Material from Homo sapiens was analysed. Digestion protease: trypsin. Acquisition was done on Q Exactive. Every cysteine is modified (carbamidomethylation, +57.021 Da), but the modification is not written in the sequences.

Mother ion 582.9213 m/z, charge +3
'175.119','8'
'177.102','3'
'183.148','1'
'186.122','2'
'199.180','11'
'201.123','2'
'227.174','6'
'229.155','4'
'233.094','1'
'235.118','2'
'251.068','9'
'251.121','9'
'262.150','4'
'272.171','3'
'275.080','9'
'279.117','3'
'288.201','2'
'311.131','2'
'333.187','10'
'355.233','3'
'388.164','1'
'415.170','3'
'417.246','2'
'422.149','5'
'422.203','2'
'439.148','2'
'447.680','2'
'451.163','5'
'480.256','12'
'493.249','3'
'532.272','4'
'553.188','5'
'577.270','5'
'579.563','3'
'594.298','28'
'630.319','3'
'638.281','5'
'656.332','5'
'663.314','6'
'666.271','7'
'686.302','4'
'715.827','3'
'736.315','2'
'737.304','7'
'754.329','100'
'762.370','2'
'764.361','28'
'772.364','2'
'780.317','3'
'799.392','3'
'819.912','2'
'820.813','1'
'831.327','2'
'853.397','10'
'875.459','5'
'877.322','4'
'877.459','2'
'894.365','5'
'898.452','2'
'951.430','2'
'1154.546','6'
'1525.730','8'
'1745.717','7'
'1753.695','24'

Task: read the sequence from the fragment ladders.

The neutral mass calculated from the precursor m/z 582.9213 and charge 3+ is 1745.742 Da.

y-ion ladder, read starting at the C-terminus, from H2O plus a proton (19.018):
y1 175.119: +156.101 = R
y2 262.150: +87.031 = S
y3 333.187: +71.037 = A
y4 480.256: +147.069 = F
y5 594.298: +114.042 = N
y6 754.329: +160.031 = C(+57.02)
y7 853.397: +99.068 = V
Mass difference, last y ion to MH+: 893.35 = residues left unassigned

The b series goes from the N-terminus, and its starting value is a proton (1.007):
b2 279.117: +278.110 = perhaps D + Y, or F + M (order unknown)
b3 439.148: +160.031 = C(+57.02)
b4 553.188: +114.040 = N
b5 666.271: +113.083 = L/I
b6 780.317: +114.046 = N
b7 894.365: +114.048 = N

These steps get as far as <gap 278.110>CNLNNVCNFASR, leaving the gaps open. Leu and Ile weigh the same, so both are written L.

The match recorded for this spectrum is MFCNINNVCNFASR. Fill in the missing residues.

- MF: calculated 278.109, observed 278.110
Calculated mass 1745.744 Da; observed 1745.742 Da.

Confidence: almost certain
Interpreted peaks:
y1	175.119
a2	251.121
y2	262.150
internal CN	275.080
b2	279.117
y3	333.187
internal CNI	388.164
internal FCN	422.149
b3	439.148
y4	480.256
b4	553.188
y5-NH3	577.270
y5	594.298
a5	638.281
b5	666.271
y6-H2O	736.315
y6-NH3	737.304
y6	754.329
b6	780.317
y7	853.397
b7	894.365